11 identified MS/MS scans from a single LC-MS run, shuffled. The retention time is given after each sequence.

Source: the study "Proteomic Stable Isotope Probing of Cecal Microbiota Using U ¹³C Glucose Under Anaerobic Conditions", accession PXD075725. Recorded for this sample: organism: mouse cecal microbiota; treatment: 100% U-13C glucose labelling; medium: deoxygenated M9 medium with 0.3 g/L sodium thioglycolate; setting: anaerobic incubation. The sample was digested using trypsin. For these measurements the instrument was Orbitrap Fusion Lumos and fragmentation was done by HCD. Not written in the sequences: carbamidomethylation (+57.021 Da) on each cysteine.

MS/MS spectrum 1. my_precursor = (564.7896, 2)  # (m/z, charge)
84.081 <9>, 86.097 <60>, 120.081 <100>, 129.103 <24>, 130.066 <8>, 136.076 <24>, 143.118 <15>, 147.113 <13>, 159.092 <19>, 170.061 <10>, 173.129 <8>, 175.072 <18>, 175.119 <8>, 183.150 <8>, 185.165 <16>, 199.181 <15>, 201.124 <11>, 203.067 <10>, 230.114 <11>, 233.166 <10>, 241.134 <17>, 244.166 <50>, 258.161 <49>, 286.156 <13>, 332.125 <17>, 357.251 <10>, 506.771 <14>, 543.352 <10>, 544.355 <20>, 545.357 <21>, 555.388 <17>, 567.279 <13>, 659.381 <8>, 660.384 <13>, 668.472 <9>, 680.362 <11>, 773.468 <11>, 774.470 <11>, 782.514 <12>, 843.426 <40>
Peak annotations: 84.08 = K-NH3 immonium | 86.10 = L/I immonium | 120.08 = F immonium | 129.10 = y1-H2O | 136.08 = Y immonium | 147.11 = y1 | 159.09 = W immonium | 258.16 = a2 | 286.16 = b2 | 567.28 = y5 | 680.36 = y6 | 843.43 = y7
Peptide: WVYLFSEGK
Estimated probability: 99%
Alternatives: nothing close
Elution time: 55.7 minutes

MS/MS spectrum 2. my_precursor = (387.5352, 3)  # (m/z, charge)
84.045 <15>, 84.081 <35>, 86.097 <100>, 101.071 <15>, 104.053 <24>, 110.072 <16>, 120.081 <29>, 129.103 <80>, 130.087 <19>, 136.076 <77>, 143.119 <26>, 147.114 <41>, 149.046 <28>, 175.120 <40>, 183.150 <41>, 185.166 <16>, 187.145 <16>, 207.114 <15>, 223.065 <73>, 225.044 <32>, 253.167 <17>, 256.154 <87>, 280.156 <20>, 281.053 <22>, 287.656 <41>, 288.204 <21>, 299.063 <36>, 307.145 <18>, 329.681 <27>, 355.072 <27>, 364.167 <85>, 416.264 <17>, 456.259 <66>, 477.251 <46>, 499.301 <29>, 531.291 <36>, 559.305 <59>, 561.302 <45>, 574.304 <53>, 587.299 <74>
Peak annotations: 84.05 = E-H2O immonium | 84.08 = K-NH3 immonium | 86.10 = L/I immonium | 104.05 = M immonium | 129.10 = y1-H2O | 130.09 = y1-NH3 | 147.11 = y1 | 253.17 = b2-NH3 | 287.66 = y5 2+ | 307.15 = y2 | 364.17 = y3 | 456.26 = b4 | 477.25 = y4 | 559.31 = a5 | 574.30 = y5 | 587.30 = b5
Peptide: IREGMPIGCK
Estimated probability: 99%
Alternatives: nothing close
Elution time: 13.2 minutes

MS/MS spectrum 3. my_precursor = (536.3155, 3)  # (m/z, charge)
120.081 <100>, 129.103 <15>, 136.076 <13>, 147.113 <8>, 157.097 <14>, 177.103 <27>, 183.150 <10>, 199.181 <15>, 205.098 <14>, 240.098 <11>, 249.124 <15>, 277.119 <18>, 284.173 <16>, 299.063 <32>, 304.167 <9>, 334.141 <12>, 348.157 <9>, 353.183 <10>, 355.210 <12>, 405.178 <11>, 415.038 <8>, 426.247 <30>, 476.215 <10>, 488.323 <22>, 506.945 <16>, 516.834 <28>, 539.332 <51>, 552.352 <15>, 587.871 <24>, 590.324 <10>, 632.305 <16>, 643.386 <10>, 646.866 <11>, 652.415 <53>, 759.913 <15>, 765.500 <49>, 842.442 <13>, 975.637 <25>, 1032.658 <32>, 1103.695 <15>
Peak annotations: 120.08 = F immonium | 129.10 = a2 | 147.11 = y1 | 157.10 = b2 | 177.10 = int GF-CO | 205.10 = int GF | 249.12 = int FE-CO | 277.12 = int FE | 284.17 = y2 | 304.17 = b3 | 334.14 = int GFE | 348.16 = int FEA | 355.21 = y3 | 405.18 = int GFEA | 426.25 = y4 | 488.32 = y9 2+ | 516.83 = y10 2+ | 539.33 = y5 | 552.35 = y11 2+ | 587.87 = y12 2+ | 632.31 = b7 | 643.39 = y13-H2O 2+ | 652.42 = y6 | 765.50 = y7 | 842.44 = b9 | 975.64 = y9 | 1032.66 = y10 | 1103.70 = y11
Peptide: VGFEAAGPILIIAAHK
Estimated probability: 99%
Alternatives: nothing close
Elution time: 63.5 minutes

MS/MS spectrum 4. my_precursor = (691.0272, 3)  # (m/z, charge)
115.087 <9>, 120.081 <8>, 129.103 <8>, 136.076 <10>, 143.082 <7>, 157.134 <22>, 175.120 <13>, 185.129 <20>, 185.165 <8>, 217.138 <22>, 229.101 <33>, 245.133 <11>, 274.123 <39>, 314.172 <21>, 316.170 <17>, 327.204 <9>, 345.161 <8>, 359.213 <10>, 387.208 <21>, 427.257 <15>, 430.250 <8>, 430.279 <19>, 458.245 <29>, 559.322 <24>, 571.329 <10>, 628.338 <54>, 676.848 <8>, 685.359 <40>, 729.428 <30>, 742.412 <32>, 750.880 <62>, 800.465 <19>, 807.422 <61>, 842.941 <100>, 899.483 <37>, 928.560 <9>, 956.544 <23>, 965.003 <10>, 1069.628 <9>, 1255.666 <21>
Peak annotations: 115.09 = a2 | 143.08 = b2 | 175.12 = y1 | 217.14 = int ML-CO | 245.13 = int ML | 274.12 = b3 | 316.17 = int AML | 359.21 = a4 | 387.21 = b4 | 430.25 = a5 | 430.28 = y4 | 458.25 = b5 | 559.32 = y5 | 571.33 = b6 | 628.34 = y12 2+ | 676.85 = y13-NH3 2+ | 685.36 = y13 2+ | 729.43 = y7 | 750.88 = y14 2+ | 800.47 = y8 | 807.42 = y15 2+ | 842.94 = y16 2+ | 899.48 = y17 2+ | 928.56 = y9 | 965.00 = y18 2+ | 1255.67 = y12
Peptide: AAMLAIMNPDDKAGLEAALR
Estimated probability: 99%
Alternatives: nothing close
Likely also present: ALEILTPEEIVR, 2+, precursor 691.90. Ions: 185.13 = b2 | 314.17 = b3 | 427.26 = b4 | 742.41 = y6 | 956.54 = y8 | 1069.63 = y9
Elution time: 64.8 minutes

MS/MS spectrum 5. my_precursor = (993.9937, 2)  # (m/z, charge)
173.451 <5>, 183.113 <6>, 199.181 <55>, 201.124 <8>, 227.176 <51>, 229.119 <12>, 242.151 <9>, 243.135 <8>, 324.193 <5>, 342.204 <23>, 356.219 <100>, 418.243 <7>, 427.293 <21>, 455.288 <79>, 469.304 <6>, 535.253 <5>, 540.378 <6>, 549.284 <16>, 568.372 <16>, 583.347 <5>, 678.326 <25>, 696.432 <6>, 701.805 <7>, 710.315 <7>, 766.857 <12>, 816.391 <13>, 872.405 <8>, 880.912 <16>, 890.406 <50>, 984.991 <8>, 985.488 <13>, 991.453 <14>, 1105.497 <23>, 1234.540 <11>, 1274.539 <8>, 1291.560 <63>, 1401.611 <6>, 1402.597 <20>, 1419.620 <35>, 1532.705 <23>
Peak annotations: 199.18 = a2 | 201.12 = int EV-CO | 227.18 = b2 | 229.12 = int EV | 242.15 = int IQ | 243.14 = int IE | 324.19 = int IEV-H2O | 342.20 = int IEV | 356.22 = b3 | 418.24 = y3 | 427.29 = a4 | 455.29 = b4 | 540.38 = a5 | 549.28 = y4 | 568.37 = b5 | 678.33 = y5 | 696.43 = b6 | 701.81 = y12-NH3 2+ | 710.32 = y12 2+ | 766.86 = y13 2+ | 816.39 = y14 2+ | 880.91 = y15 2+ | 890.41 = y7 | 984.99 = prec-H2O 2+ | 985.49 = prec-NH3 2+ | 991.45 = y8 | 1105.50 = y9 | 1234.54 = y10 | 1274.54 = y11-NH3 | 1291.56 = y11 | 1401.61 = y12-H2O | 1402.60 = y12-NH3 | 1419.62 = y12 | 1532.71 = y13
Peptide: LIEVIQGENTPDEMRDK
Estimated probability: 99%
Alternatives: nothing close
Elution time: 35.4 minutes

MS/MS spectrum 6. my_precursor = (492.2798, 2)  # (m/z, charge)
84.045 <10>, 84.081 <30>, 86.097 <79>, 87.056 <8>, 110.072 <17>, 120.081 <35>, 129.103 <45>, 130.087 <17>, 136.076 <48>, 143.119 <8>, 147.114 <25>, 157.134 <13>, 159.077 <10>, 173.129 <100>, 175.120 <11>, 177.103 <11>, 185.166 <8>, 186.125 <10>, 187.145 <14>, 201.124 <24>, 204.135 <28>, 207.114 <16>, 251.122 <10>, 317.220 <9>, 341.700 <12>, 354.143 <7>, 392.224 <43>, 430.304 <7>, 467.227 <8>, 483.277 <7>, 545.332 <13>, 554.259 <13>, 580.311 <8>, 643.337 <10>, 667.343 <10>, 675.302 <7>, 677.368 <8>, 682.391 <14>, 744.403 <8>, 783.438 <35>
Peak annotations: 84.08 = K-NH3 immonium | 86.10 = L/I immonium | 110.07 = H immonium | 129.10 = y1-H2O | 130.09 = y1-NH3 | 147.11 = y1 | 173.13 = a2 | 186.13 = y2-H2O | 201.12 = b2 | 204.14 = y2 | 317.22 = y3 | 341.70 = y6 2+ | 354.14 = int THD | 392.22 = y7 2+ | 430.30 = y4 | 467.23 = int ITHD | 483.28 = prec-H2O 2+ | 545.33 = y5 | 554.26 = b5 | 667.34 = b6 | 682.39 = y6 | 783.44 = y7
Peptide: SITHDILGK
Estimated probability: 99%
Alternatives: nothing close
Elution time: 18.9 minutes

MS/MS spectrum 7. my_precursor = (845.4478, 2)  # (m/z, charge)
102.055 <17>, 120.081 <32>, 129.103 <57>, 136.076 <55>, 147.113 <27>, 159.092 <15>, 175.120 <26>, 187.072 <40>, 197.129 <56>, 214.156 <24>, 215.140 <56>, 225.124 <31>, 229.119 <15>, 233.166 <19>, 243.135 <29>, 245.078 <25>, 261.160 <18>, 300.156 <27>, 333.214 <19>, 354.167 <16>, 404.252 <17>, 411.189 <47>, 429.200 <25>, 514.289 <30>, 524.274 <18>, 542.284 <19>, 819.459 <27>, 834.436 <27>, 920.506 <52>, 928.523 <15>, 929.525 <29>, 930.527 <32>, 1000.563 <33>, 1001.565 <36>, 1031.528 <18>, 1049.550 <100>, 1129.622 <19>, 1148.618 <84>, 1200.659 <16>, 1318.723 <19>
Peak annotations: 102.06 = a1 | 129.10 = y1-H2O | 147.11 = y1 | 187.07 = int EG | 215.14 = a2 | 225.12 = b2-H2O | 229.12 = int VE | 243.14 = b2 | 300.16 = int LEG | 333.21 = y3 | 354.17 = b3-H2O | 404.25 = y4 | 411.19 = b4-H2O | 429.20 = b4 | 514.29 = a5 | 524.27 = b5-H2O | 542.28 = b5 | 819.46 = y8 | 920.51 = y9 | 1049.55 = y10 | 1148.62 = y11 | 1318.72 = y13
Peptide: ELEGLVETSTNLASVK
Estimated probability: 99%
Alternatives: nothing close
Elution time: 56.0 minutes

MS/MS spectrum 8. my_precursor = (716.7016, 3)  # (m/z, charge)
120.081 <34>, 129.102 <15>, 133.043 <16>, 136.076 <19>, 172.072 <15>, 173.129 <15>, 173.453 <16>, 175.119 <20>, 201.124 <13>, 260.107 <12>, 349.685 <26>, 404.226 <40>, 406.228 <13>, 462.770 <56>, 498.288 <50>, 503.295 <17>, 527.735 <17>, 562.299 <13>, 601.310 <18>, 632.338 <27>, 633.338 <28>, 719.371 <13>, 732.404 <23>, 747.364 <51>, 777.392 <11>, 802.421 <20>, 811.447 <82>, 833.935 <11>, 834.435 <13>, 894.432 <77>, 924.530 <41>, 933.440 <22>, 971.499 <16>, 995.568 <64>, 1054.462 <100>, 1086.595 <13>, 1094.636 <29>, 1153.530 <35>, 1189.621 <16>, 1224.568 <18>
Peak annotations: 120.08 = F immonium | 133.04 = C(cam) immonium | 173.13 = int VT-CO | 175.12 = y1 | 201.12 = int VT | 260.11 = int VC | 349.69 = b6 2+ | 404.23 = y3 | 406.23 = b7 2+ | 462.77 = b8 2+ | 498.29 = b9 2+ | 503.30 = y4 | 527.74 = y8 2+ | 601.31 = b5 | 632.34 = y5 | 747.36 = y6 | 811.45 = b7 | 894.43 = y7 | 924.53 = b8 | 995.57 = b9 | 1054.46 = y8 | 1094.64 = b10 | 1153.53 = y9 | 1224.57 = y10
Peptide: FRPEAPIIAVCFDEVTQR
Estimated probability: 99%
Alternatives: nothing close
Elution time: 65.5 minutes

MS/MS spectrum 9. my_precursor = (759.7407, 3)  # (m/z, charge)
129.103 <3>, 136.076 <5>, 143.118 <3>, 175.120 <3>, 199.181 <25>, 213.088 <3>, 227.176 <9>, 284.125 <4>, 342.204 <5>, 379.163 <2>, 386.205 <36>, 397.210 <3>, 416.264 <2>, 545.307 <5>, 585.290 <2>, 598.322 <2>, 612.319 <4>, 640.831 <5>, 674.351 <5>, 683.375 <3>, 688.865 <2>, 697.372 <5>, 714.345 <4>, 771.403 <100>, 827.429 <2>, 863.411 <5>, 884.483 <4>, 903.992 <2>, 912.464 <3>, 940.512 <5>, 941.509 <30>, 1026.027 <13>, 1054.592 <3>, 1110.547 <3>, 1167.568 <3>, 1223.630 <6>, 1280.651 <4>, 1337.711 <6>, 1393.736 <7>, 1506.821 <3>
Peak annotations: 175.12 = y1 | 199.18 = a2 | 213.09 = int PD | 227.18 = b2 | 284.13 = int PDA | 342.20 = b3 | 386.21 = y6 2+ | 397.21 = int LPDA | 416.26 = y3 | 545.31 = y4 | 585.29 = b5 | 612.32 = b12 2+ | 674.35 = y5 | 688.87 = b14-NH3 2+ | 697.37 = b14 2+ | 771.40 = y6 | 827.43 = b8 | 884.48 = y7 | 903.99 = y17 2+ | 940.51 = b9 | 941.51 = y8 | 1026.03 = y19 2+ | 1054.59 = y9 | 1223.63 = b12 | 1337.71 = y12 | 1393.74 = b14 | 1506.82 = b15
Peptide: IIDENGGKLPDAIGIPEEQLR
Estimated probability: 99%
Alternatives: nothing close
Elution time: 55.6 minutes

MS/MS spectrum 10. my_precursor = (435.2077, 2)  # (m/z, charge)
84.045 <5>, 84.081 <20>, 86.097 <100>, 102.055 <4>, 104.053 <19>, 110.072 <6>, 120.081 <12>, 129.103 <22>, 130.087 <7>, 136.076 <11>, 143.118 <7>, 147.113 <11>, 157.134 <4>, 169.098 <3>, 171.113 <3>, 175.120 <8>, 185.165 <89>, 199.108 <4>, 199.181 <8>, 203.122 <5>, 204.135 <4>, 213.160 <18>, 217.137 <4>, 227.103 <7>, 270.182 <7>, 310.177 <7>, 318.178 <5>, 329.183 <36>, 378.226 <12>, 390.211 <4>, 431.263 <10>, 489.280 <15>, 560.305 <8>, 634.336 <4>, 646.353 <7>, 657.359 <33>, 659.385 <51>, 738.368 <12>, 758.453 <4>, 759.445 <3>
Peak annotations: 84.05 = E-H2O immonium | 84.08 = K-NH3 immonium | 86.10 = L/I immonium | 102.06 = E immonium | 104.05 = M immonium | 129.10 = y1-H2O | 130.09 = y1-NH3 | 136.08 = Y immonium | 147.11 = y1 | 310.18 = y2 | 738.37 = y6
Peptide: MGLEEYK
Estimated probability: 95%
Alternatives: nothing close
Elution time: 18.4 minutes

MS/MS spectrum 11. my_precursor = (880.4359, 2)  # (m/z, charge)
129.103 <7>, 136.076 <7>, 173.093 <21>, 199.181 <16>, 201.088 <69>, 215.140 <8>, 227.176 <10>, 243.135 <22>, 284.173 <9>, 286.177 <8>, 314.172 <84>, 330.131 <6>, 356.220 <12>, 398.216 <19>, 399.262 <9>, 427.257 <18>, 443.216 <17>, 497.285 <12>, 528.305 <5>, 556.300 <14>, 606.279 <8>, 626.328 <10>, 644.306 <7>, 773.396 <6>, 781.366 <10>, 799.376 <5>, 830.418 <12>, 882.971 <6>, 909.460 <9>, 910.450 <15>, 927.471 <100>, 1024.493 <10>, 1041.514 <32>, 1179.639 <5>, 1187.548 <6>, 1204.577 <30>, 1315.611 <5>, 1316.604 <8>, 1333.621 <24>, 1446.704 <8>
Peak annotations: 129.10 = y1-H2O | 136.08 = Y immonium | 173.09 = a2 | 199.18 = int II-CO | 201.09 = b2 | 215.14 = int EI-CO | 227.18 = int II | 243.14 = int EI | 284.17 = y2 | 286.18 = a3 | 314.17 = b3 | 356.22 = int EII | 398.22 = y3 | 399.26 = a4 | 427.26 = b4 | 497.29 = y4 | 528.31 = a5 | 556.30 = b5 | 626.33 = y5 | 644.31 = int PGFEVN | 773.40 = y6 | 830.42 = y7 | 909.46 = y8-H2O | 910.45 = y8-NH3 | 927.47 = y8 | 1024.49 = y9-NH3 | 1041.51 = y9 | 1187.55 = y10-NH3 | 1204.58 = y10 | 1315.61 = y11-H2O | 1316.60 = y11-NH3 | 1333.62 = y11 | 1446.70 = y12
Peptide: AEIIEYNPGFEVNHK
Estimated probability: 99%
Alternatives: nothing close
Elution time: 40.0 minutes